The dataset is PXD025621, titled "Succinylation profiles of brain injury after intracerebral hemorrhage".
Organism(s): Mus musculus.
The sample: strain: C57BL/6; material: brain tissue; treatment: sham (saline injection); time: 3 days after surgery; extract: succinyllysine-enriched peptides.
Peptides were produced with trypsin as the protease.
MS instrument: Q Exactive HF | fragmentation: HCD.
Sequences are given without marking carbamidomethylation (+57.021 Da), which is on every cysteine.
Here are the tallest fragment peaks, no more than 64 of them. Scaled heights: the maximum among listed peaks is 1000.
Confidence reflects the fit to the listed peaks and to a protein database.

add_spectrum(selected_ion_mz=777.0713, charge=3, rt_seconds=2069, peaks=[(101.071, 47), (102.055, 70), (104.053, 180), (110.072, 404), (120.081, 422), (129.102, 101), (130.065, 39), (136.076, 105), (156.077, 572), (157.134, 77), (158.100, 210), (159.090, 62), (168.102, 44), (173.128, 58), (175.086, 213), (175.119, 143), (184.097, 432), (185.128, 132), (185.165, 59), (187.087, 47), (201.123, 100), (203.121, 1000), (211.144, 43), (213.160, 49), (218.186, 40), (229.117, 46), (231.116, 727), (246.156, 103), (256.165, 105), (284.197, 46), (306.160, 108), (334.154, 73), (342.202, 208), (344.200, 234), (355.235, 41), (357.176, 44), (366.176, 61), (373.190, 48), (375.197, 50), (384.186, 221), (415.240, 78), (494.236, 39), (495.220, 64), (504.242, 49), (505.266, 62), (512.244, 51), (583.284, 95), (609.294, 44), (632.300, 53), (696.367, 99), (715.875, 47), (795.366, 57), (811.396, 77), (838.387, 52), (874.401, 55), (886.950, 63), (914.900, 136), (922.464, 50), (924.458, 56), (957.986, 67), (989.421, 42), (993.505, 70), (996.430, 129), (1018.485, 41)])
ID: MVLAAAGGVEHQQLLDLAQK[Succinyl]H (0.90)
Mods: succinylation on K20
Monoisotopic mass: 2328.1896 Da
Precursor error: +1.1 ppm
Bond coverage: 12 of 20
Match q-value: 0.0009
Organism: Mus musculus
Residues the ladder does not order: M1-V2, G7-E10, H11-L15
Annotated peaks: 156.077 (y(1)), 384.186 (y(2)), 512.244 (y(3)), 583.284 (y(4)), 696.367 (y(5)), 811.396 (y(6)), 715.875 (y(11)++), 886.950 (y(15)++), 922.464 (y(16)++), 957.986 (y(17)++), 993.505 (y(18)++), 231.116 (b(2)), 344.200 (b(3)), 415.240 (b(4)), 366.176 (y(2)-H2O), 494.236 (y(3)-H2O), 495.220 (y(3)-NH3), 203.121 (a(2)), 157.134 (internal LA-CO), 185.128 (internal LA), 185.165 (internal VL-CO), 201.123 (internal VE-CO), 213.160 (internal VL), 229.117 (internal VE), 256.165 (internal LAA), 284.197 (internal VLA), 342.202 (internal LLD), 355.235 (internal QLL), 357.176 (internal QK[Succinyl]), 101.071 (Imm-Q), 102.055 (Imm-E), 104.053 (Imm-M), 110.072 (Imm-H)